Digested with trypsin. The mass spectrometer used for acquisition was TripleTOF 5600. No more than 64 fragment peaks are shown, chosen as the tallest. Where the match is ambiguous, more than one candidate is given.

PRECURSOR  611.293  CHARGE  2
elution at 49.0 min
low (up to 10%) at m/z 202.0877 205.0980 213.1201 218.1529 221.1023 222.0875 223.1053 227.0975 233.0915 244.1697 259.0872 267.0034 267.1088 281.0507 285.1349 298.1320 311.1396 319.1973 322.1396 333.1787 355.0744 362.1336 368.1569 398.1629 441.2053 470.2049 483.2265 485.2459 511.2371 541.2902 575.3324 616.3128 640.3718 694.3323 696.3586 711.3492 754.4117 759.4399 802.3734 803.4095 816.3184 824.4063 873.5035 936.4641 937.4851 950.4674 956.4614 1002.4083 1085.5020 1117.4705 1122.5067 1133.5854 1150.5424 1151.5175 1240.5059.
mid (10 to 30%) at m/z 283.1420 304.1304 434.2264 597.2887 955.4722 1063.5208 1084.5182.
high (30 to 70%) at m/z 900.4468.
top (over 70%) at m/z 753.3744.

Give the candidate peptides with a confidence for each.
ASYFGVYDTAK (prob. 99%)

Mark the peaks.
internal FG 205.10
y2 218.15
internal YF-CO 283.14
b3-H2O 304.13
internal YF 311.14
y3 319.20
b3 322.14
y4 434.23
y5 597.29
y6 696.36
y7 753.37
y8 900.45
y9 1063.52
y10 1150.54

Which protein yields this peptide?
Solute carrier family 25 member 43 (slc25a5, A0A8C7RTM2), residues 474 to 484; the same sequence is also encoded elsewhere (other genes: 2).

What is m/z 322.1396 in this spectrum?
m/z 322.1396 is due to b3, that is, the first 3 residues (ASY), charge 1+.